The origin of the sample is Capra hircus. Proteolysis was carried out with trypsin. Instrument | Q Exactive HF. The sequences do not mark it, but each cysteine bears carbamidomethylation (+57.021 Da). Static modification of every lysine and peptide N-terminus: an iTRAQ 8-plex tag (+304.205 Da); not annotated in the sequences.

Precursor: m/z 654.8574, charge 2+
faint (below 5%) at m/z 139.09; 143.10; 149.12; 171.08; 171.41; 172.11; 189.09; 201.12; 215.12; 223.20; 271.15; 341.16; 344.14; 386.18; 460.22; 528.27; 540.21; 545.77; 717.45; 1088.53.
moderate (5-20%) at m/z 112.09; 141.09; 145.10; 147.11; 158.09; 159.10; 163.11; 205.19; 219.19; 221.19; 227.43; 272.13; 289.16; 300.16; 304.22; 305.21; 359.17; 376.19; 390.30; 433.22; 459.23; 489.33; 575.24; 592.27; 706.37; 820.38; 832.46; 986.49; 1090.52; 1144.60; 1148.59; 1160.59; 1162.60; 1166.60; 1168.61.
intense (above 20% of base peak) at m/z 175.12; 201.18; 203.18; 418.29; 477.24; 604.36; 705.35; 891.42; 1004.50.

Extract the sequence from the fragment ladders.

At charge 2+, a precursor m/z of 654.8574 gives a neutral mass of 1307.700 Da.

Stepping through the y ions from the C-terminus, beginning from water plus a proton (19.018):
y1 175.12: +156.10 = R
y? 289.16: +114.04 = a mass that would fit N, or G + G
y? 376.19: +87.03 = S
y? 477.24: +101.05 = T
y? 592.27: +115.03 = D
y? 705.35: +113.08 = L/I
y? 820.38: +115.03 = D
y? 891.42: +71.04 = A
Gap between the last y ion and the whole peptide (MH+): 417.29 = L/I with the terminal +304.21

With a proton (1.007) as the starting point, the b ladder from the N-terminus reads:
b1 418.29: +417.28 = L/I with the terminal +304.21
b2 489.33: +71.04 = A
b3 604.36: +115.03 = D
b4 717.45: +113.09 = L/I
b5 832.46: +115.01 = D

From these steps alone: LADLDTS<114.04>R. Mass does not tell L from I, so L stands for either.

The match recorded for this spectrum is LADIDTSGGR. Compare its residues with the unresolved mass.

- GG: calculated 114.043, observed 114.04
Whole peptide: calculated 1307.699 Da, measured 1307.700.

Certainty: 0.99
Assigned peaks: y1 (175.12) | y3 (289.16) | y4 (376.19) | y5 (477.24) | y6 (592.27) | y7 (705.35) | y8 (820.38) | y9 (891.42) | b1 (418.29) | b2 (489.33) | b3 (604.36) | b4 (717.45) | b5 (832.46) | y1-NH3 (158.09) | y2-NH3 (215.12) | y3-H2O (271.15) | y3-NH3 (272.13) | y4-NH3 (359.17) | y5-H2O (459.23) | y5-NH3 (460.22) | y6-NH3 (575.24) | a1 (390.30) | int(TS-H2O) (171.08) | int(TS) (189.09) | int(ADI) (300.16) | int(DID) (344.14) | imm(R-NH3) (112.09)